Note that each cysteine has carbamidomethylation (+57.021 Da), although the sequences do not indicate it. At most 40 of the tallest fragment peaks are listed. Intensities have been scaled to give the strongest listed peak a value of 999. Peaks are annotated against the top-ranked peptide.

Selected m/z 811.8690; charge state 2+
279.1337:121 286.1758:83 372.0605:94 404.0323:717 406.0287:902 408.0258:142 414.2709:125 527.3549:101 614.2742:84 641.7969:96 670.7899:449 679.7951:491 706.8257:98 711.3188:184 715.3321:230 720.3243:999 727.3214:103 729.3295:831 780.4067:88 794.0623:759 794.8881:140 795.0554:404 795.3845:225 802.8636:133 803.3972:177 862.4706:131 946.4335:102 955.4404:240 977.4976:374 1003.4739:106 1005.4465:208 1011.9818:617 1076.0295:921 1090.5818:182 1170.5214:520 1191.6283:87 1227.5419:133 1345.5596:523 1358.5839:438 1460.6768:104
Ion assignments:
y10: 1005.4465
b12: 1170.5214
b13: 1227.5419
b13^2: 614.2742
b14: 1358.5839
b14^2: 679.7951
b15^2: 729.3295
b14-18^2: 670.7899
b15-18^2: 720.3243
precursor-18^2: 802.8636
Leading candidate: GTVCSLGSHDGVGMVF
Conf.: more likely than not, 80%
Measured neutral mass: 1621.723 Da

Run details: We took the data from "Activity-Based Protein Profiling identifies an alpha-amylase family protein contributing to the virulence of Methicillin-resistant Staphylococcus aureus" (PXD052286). Sampled organism(s): Staphylococcus aureus. Sample conditions: strain: USA300 JE2; material: cells; medium: tryptic soy agar with 100 mM MgCl2; time: 24 h growth; extract: streptavidin enrichment of probe-labelled proteins. Digestion enzyme: trypsin. Mass spectrometer: LTQ Orbitrap. Fragmentation method: CID.